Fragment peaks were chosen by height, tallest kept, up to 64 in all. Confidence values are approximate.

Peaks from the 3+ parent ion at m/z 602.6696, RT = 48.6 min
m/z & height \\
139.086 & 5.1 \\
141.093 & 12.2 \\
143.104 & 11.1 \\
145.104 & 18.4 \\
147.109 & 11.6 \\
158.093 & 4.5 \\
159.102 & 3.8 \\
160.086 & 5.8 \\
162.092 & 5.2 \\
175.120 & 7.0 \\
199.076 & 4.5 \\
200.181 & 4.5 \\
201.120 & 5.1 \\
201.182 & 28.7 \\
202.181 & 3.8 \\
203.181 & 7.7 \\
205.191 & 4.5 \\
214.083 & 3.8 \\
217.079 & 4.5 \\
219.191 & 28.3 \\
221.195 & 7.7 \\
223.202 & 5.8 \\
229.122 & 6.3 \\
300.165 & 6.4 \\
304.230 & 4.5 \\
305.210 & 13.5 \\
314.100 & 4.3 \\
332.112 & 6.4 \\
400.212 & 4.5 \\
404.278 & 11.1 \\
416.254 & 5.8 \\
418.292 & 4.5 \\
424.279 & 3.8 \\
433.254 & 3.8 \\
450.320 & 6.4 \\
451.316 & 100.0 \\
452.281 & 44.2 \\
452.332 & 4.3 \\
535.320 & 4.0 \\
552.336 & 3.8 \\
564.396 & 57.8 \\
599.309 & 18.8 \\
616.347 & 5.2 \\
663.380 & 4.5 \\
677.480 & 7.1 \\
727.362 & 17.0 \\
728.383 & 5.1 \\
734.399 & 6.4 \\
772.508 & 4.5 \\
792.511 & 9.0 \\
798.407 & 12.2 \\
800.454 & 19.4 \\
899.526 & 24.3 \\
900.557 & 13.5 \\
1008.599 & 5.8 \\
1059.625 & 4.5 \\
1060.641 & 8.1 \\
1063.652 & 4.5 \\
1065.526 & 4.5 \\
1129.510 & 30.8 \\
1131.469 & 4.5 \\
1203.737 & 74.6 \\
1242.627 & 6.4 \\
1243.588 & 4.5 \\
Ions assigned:
ion	m/z
intact tag	305.210
a(1)	424.279
y(1)	451.316
b(1)	452.281
y(2)	564.396
b(2)	599.309
y(3)	677.480
b(3)	727.362
y(4)	792.511
b(4)	798.407
y(6)	1008.599
b(7)	1129.510
Sequences that fit:
* (+304.21)-FM(+15.99)QASEDLLK(+304.21) (99%)
Modifications: an iTRAQ 8-plex tag on the N-terminus, oxidation on M2 and an iTRAQ 8-plex tag on K10
Molecular formula: C66[13C]14H132N18[15N]2O24S
Precursor mass error: +0.8 ppm
Share of listed intensity explained: 41%
Backbone bonds with an ion: 8 of 9
Stretches of unproven order: S5-E6

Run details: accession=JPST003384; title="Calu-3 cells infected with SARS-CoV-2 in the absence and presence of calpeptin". Taxon: Homo sapiens. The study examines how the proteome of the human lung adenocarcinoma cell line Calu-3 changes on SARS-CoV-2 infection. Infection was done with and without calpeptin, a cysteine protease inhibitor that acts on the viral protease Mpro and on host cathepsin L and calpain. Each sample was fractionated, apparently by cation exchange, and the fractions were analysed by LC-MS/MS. The sample: strain: Calu-3; material: cells. Digested with trypsin. Measured on TripleTOF 5600.